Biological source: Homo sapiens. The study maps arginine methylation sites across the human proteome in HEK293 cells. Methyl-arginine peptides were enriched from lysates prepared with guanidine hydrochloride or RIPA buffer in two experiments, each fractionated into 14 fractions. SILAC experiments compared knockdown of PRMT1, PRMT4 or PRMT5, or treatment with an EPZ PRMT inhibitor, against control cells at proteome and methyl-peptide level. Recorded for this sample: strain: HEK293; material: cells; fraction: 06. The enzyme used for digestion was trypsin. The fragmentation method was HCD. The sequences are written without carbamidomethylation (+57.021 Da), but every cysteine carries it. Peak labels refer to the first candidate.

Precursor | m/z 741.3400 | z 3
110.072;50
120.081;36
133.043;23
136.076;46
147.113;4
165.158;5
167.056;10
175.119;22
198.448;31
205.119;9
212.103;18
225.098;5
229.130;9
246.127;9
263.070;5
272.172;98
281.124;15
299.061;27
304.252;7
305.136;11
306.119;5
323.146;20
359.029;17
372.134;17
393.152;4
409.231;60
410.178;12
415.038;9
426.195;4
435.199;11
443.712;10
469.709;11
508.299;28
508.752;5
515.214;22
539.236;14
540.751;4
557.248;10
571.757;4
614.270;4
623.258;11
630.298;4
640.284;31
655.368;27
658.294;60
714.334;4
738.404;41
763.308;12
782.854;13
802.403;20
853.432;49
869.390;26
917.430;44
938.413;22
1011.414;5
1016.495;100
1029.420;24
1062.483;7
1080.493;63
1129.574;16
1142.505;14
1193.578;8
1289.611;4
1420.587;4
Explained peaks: y_1 +R at 175.119; y_2 +P at 272.172; y_3 +H at 409.231; y_3(2+) at 205.119; y_4 +V at 508.299; y_5 +F at 655.368; y_6 +M(ox) at 802.403; y_7 +D at 917.430; y_8 +Y at 1080.493; y_8(2+) at 540.751; y_9 +I at 1193.578; y_12(2+) +PNC at 782.854; b_3 +ANH at 323.146; b_4 +S at 410.178; b_5 +F at 557.248; b_6 +T at 658.294; b_8 +PN at 869.390; b_8(2+) at 435.199; b_9 +C at 1029.420; b_9(2+) at 515.214; b_10 +I at 1142.505; b_10(2+) at 571.757; b_12 +YD at 1420.587; y_6-CH4SO at 738.404; y_7-CH4SO at 853.432; y_8-CH4SO at 1016.495; y_8-H2O at 1062.483; y_8-CH4SO(2+) at 508.752; y_9-CH4SO at 1129.574; y_10-CH4SO at 1289.611; b_3-H2O at 305.136; b_3-NH3 at 306.119; b_4-NH3 at 393.152; b_5-H2O at 539.236; b_6-H2O at 640.284; b_8-H2O(2+) at 426.195; b_9-H2O at 1011.414; a_6 at 630.298; internal PN at 212.103; internal HS at 225.098; internal DM(ox) at 263.070; internal PNC at 372.134; internal PNCIYD at 763.308; immonium H at 110.072; immonium F at 120.081; immonium C(cam) at 133.043; immonium Y at 136.076
Top candidate: ANHSFTPNCIYDM(ox)FVHPR (secure, 99%)
Modified residues: oxidation on M13
Formula: C98H140N28O28S2
Monoisotopic mass: 2220.9833 Da
Protein match: Histone-lysine N-methyltransferase SETD7 (SETD7, Q8WTS6)
Species: Homo sapiens
Measured neutral mass: 2220.998 Da
Order taken from the database: A1-H3, P7-N8